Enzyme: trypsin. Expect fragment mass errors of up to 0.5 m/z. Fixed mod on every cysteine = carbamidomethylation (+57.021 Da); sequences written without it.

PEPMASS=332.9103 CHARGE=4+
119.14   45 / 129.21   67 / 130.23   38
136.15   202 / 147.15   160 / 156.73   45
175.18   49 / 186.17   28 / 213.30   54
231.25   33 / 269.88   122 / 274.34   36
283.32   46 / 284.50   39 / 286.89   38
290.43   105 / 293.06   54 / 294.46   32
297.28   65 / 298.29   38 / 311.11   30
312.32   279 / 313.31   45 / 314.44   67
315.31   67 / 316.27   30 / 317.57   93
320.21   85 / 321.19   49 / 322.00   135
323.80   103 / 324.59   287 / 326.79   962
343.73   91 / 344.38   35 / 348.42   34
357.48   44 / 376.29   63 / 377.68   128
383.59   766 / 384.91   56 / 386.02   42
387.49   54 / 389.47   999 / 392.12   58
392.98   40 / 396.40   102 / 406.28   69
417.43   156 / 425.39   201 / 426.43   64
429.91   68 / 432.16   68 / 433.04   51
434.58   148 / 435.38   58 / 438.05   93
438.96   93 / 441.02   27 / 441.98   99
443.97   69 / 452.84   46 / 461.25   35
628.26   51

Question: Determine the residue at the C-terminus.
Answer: Arginine (R).

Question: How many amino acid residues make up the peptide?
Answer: Length: 10 residues.

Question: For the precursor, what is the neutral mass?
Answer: The expression (m/z − 1.00728) × 4 evaluates to 1327.612 Da.

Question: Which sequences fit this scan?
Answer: {"YCHTNDIIHR": 0.99}

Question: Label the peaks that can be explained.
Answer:
ion	m/z
imm. Y	136.15
y1	175.18
y4^2	269.88
y7^3	290.43
y2	312.32
y5^2	326.79
y9^3	389.47
b6^2	396.40
y3	425.39
y3 M+1	426.43
b3	461.25

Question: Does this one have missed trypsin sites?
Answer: No site was missed.

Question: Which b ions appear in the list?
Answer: b3 and b6.

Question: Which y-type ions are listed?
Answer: y1, y2, y3, y4, y5, y7 and y9.

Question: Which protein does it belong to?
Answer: Peripheral plasma membrane protein CASK (A0A8W8IPP4), residues 131 to 140 (not unique: other genes encoding it, 2).